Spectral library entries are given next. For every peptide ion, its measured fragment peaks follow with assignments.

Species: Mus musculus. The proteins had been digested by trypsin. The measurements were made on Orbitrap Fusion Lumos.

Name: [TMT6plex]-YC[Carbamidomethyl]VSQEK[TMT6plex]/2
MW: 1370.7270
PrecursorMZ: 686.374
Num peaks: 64
120.081 190
136.076 296 Imm-Y
156.077 38
158.136 25
167.093 28
173.150 32
175.119 81
175.157 22
176.160 63
186.153 44
188.160 109
198.124 23
208.108 29
221.093 25
225.098 27
227.114 24
230.171 999 intact tag
239.115 40
248.181 390
255.146 23
273.135 32
273.213 24
283.145 131
292.690 52
301.197 43
311.140 24
330.271 26
331.219 48
365.239 80 a1
376.277 519 y1
393.234 190 b1
412.147 35
422.131 38
440.142 57
447.314 248
483.718 37
487.309 56 y2-H2O
504.336 135
505.320 56 y2
525.270 55 a2
541.190 54
553.265 146 b2
584.372 68
601.388 359
621.822 26
624.337 59 a3
633.376 44 y3
652.334 35 b3
652.881 61
654.359 28
655.268 30
720.410 99 y4
739.366 65 b4
819.477 40 y5
858.523 48
867.424 39 b5
874.415 23
934.452 29
979.509 53 y6
993.491 38
1142.572 55
1149.633 34
1213.607 98
1217.617 80
ID confidence: confident

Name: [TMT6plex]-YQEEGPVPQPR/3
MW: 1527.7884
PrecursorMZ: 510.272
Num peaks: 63
122.473 22
131.367 26
136.076 147 Imm-Y
140.082 24
144.476 21
155.082 150 int. GP
157.816 24
158.093 58 y1-NH3
169.134 181 int. PV-CO
173.092 48
175.119 152 y1
185.016 22
197.129 37 int. PV
198.124 39 int. PQ-CO
199.072 27
212.140 34
213.160 27
226.119 134 int. PQ
227.635 29
230.170 242 intact tag
230.543 24
241.082 117
247.153 34
248.181 36
249.145 96 y4++
255.145 243 y2-NH3
272.172 228 y2
290.094 26
339.513 26
344.188 22
346.947 25
351.510 26
365.239 86 a1
376.276 80
383.204 38 y3-NH3
386.257 25
390.890 26
393.234 314 b1
400.230 36 y3
410.260 110
454.261 27
455.265 49
479.274 25 y4-H2O
480.258 53 y4-NH3
493.297 77 a2
497.283 999 y4
504.265 34 parent-H2O+++
521.292 357 b2
561.473 25
596.352 39 y5
622.340 156 a3
629.360 30
650.335 317 b3
693.404 130 y6
750.425 183 y7
751.381 89 a4
779.377 195 b4
818.389 81 b5-H2O
819.746 30
836.398 365 b5
900.795 28
1268.052 28
1285.660 30
ID confidence: confident